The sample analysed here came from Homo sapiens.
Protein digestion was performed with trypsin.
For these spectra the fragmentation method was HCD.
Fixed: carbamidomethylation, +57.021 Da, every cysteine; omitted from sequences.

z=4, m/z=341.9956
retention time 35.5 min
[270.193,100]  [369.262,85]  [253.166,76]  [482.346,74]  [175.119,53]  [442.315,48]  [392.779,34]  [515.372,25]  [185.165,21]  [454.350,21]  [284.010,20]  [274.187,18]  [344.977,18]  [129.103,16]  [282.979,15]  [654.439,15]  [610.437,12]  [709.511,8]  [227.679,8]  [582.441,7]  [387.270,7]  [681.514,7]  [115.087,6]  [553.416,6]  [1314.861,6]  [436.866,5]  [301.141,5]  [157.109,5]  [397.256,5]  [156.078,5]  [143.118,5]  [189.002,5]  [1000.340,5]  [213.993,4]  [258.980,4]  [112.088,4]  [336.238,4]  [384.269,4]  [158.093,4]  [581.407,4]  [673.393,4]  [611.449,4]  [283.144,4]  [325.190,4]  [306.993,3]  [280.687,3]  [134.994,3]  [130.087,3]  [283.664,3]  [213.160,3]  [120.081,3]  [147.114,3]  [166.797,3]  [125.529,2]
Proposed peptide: IRVLVIRKLVR
Confidence: confident, 99%
Mods: none
Error: +2.1 ppm
Backbone bonds with an ion: 9 of 10
Protein: Serum response factor-binding protein 1 (SRFBP1, Q8NEF9)
Residues: 23-33
Species: Homo sapiens
Labelled peaks:
112.088: Imm-R-NH3
157.109: y_1-H2O
158.093: y_1-NH3
175.119: y_1
185.165: int VL-CO
213.160: int VL
253.166: b_2-NH3
270.193: b_2
274.187: y_2
336.238: y_5(2+)
369.262: b_3
384.269: y_6-NH3(2+)
387.270: y_3
392.779: y_6(2+)
442.315: y_7(2+)
454.350: a_4
482.346: b_4
515.372: y_4
553.416: a_5
581.407: b_5
654.439: y_5-NH3